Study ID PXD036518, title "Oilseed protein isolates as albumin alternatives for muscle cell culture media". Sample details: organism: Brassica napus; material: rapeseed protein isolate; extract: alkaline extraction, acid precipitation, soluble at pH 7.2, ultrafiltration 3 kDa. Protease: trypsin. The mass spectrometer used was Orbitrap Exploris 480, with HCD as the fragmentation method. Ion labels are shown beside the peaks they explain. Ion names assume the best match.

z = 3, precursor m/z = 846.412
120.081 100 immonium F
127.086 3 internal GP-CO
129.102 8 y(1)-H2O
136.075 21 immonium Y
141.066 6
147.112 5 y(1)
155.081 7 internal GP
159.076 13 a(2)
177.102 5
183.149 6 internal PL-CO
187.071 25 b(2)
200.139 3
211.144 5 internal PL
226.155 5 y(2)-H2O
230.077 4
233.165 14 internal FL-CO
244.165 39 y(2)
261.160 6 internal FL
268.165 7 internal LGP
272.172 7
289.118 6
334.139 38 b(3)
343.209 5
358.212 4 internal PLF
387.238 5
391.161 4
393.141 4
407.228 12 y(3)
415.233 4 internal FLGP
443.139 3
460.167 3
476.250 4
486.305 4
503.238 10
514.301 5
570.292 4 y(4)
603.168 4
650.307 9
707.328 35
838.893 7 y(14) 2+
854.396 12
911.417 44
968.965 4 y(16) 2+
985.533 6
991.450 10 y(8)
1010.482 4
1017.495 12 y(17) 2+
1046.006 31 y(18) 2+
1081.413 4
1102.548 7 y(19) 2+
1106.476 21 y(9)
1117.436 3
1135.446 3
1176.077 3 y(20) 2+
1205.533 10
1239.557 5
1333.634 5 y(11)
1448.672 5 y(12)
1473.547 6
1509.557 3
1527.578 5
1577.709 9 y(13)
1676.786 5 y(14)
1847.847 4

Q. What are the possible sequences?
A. GEFLGPLFVEDKVN[Deamidated]GNSYYYPK
Conf.: secure, 98%

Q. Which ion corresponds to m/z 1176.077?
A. The signal at m/z 1176.077 is annotated y(20) 2+: the last 20 residues (FLGPLFVEDKVNGNSYYYPK), charge 2+.